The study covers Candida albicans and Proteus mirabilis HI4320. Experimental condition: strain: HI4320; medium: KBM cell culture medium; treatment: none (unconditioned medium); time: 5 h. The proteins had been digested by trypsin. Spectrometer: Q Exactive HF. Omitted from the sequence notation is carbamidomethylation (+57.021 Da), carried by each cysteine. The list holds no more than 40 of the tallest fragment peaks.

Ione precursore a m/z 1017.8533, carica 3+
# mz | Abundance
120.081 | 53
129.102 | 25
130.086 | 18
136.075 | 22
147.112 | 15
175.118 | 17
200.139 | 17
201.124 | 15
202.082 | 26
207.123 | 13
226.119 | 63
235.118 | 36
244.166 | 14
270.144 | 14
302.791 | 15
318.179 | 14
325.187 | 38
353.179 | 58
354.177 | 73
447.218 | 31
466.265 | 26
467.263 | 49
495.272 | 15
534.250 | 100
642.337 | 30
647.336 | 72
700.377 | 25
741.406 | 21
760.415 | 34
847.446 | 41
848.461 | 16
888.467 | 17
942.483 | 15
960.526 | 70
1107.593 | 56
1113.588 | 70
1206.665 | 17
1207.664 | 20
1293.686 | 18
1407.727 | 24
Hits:
- [-17.0265]-QGALLPHFIFVSNIESSDPQQIISGNEK	very high
Mods: cyclisation to pyroglutamate on the N-terminus; Error: +1.0 ppm; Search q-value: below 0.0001; Protein match: Glycine--tRNA ligase beta subunit (glyS, B4EZ95); Location: 294-321; Protein's organism: Proteus mirabilis; Measured neutral mass: 3050.538 Da
Peaks accounted for: 120.081: imm(F) | 129.102: y1-H2O | 130.086: y1-NH3 | 147.112: y1 | 201.124: int. IS | 202.082: int. SN | 207.123: int. PH-CO | 226.119: int. PQ | 235.118: int. PH | 325.187: a4 | 353.179: b4 | 354.177: int. PQQ | 447.218: y4 | 466.265: b5 | 467.263: int. PQQI | 495.272: int. LPHF | 534.250: y5 | 642.337: int. PHFIF | 647.336: y6 | 700.377: b7 | 741.406: int. PHFIFV | 760.415: y7 | 847.446: b8 | 888.467: y8 | 960.526: b9 | 1107.593: b10 | 1113.588: y10 | 1206.665: b11 | 1207.664: b11 M+1 | 1293.686: b12 | 1407.727: b13